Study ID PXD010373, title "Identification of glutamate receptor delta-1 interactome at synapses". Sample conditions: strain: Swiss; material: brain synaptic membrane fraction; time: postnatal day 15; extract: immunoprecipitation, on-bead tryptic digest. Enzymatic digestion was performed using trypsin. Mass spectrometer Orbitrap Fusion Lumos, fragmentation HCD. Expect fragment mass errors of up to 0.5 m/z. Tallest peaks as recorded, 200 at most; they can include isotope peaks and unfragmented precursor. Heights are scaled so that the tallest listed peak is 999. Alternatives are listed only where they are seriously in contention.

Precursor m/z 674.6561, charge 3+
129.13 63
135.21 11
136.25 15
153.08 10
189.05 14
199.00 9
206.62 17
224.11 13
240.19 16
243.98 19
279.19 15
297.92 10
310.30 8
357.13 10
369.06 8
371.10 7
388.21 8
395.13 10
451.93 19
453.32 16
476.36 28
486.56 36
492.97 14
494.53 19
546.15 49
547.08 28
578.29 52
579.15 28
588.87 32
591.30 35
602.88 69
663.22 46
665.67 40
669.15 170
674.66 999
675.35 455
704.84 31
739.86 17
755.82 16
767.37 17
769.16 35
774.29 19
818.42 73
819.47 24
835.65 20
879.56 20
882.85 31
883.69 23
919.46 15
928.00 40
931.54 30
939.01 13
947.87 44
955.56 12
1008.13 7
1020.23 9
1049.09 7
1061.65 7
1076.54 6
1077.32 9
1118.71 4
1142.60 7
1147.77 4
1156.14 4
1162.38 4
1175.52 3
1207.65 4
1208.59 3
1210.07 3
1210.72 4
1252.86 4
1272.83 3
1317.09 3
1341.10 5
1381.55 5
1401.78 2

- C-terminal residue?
  Residue: arginine (R).

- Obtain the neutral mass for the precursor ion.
  2020.946 Da, obtained as 3 × (m/z − 1.00728).

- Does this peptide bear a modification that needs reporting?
  Nope.

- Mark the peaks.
  476.36 is y4; 591.30 is y5; 818.42 is y7; 931.54 is y8; 357.13 is y9^3; 578.29 is y10^2; 769.16 is y13^2; 882.85 is y15^2; 947.87 is y16^2; 486.56 is b4; 243.98 is b4^2; 546.15 is b9^2; 602.88 is b10^2; 774.29 is b13^2; 240.19 is b2-H2O; 669.15 is prec-H2O^3; 819.47 is y7 M+1

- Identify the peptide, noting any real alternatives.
  KELDHEDSHLNLDETAR
Conf.: almost certain